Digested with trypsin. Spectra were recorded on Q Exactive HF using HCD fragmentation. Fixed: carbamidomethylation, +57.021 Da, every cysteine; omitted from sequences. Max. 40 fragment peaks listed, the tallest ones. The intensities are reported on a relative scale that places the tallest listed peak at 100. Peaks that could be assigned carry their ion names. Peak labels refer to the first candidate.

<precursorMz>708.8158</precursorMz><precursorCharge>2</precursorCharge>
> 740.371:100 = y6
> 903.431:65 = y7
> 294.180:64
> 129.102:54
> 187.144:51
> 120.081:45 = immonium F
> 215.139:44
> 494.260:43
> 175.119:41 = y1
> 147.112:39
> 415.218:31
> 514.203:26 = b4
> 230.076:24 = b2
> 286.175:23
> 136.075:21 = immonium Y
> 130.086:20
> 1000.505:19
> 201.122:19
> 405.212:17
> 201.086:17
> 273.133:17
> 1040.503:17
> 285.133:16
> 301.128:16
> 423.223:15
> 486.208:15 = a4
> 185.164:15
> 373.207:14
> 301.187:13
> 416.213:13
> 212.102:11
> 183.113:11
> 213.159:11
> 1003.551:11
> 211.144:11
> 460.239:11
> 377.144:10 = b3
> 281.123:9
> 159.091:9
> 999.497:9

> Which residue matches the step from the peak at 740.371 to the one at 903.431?
The step is 163.060; tyrosine (Y) has residue mass 163.063 and matches it.

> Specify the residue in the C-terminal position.
Residue: arginine (R).

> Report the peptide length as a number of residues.
11 residues in total.

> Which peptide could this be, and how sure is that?
NDFHYPSYFAR (0.99)